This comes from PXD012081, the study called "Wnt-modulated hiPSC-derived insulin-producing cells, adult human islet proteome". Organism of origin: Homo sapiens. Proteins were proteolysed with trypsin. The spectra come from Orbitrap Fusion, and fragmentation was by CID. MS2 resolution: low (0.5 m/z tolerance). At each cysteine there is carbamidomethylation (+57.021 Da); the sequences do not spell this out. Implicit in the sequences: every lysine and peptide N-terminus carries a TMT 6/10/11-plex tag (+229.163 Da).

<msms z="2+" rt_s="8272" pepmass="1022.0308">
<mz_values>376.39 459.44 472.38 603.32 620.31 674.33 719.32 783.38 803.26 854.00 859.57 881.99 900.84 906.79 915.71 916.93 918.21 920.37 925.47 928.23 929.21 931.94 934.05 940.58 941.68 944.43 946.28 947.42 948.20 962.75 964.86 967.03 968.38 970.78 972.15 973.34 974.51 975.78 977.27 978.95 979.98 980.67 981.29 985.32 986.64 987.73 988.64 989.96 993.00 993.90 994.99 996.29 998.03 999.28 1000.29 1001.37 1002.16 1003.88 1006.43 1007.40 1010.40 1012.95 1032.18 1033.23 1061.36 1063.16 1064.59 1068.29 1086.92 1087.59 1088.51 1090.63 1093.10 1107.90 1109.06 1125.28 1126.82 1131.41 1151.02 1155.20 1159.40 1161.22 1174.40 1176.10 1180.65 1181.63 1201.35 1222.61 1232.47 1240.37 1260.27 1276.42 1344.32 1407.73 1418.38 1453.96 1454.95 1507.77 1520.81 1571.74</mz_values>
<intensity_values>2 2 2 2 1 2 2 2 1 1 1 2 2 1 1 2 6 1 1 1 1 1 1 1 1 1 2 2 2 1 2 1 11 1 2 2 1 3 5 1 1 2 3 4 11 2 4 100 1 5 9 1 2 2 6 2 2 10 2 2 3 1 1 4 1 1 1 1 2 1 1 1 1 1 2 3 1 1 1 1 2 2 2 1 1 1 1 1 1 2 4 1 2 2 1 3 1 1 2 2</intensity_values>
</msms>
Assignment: EIMAEDDQVFLM(+15.99)K (90%)
Chemical formula: C84[13C]8H149N17[15N]2O28S2
Calculated monoisotopic mass: 2042.0470 Da
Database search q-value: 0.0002
Species: Homo sapiens
Precursor neutral mass: 2042.047 Da
Residues the ladder does not order: E1-E5, F10-K13
Fragment matches: 783.38 = y4; 918.21 = b6; 1010.40 = y6; 1033.23 = b7; 1125.28 = y7; 1161.22 = b8; 1240.37 = y8; 1260.27 = b9